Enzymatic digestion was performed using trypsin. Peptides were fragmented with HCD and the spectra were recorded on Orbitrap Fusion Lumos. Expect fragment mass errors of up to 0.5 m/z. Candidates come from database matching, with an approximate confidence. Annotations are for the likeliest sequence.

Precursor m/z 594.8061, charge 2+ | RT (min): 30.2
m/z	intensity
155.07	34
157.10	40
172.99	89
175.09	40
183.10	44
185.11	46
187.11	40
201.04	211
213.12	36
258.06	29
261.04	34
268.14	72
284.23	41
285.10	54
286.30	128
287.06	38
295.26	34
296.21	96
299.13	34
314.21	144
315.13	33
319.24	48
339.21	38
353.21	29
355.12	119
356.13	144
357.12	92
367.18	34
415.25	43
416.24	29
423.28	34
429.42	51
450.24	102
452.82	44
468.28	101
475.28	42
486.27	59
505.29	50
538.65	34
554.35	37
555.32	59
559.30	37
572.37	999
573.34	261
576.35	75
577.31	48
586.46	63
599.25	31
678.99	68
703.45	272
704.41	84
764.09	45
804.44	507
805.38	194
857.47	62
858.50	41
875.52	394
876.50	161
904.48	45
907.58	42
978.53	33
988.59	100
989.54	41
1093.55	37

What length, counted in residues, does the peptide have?
Number of residues: 12.

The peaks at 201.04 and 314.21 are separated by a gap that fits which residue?
Peak-to-peak difference 113.17; matches leucine or isoleucine (L/I), residue mass 113.08.

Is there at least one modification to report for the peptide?
No.

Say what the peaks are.
- y1, 175.09
- y3, 319.24
- y5, 475.28
- y6, 572.37
- y7, 703.45
- y8, 804.44
- y9, 875.52
- y10, 988.59
- b2, 201.04
- b3, 314.21
- b5, 486.27
- y1-H2O, 157.10
- y6-H2O, 554.35
- y6-NH3, 555.32
- y9-H2O, 857.47
- b2-H2O, 183.10
- b3-H2O, 296.21
- b4-H2O, 367.18
- b5-H2O, 468.28
- b6-H2O, 599.25
- a3, 286.30
- y6 isotope, 573.34
- y7 isotope, 704.41
- y8 isotope, 805.38
- y9 isotope, 876.50
- y10 isotope, 989.54

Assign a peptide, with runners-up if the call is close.
EALATMPGVSGR
Estimated probability: 99%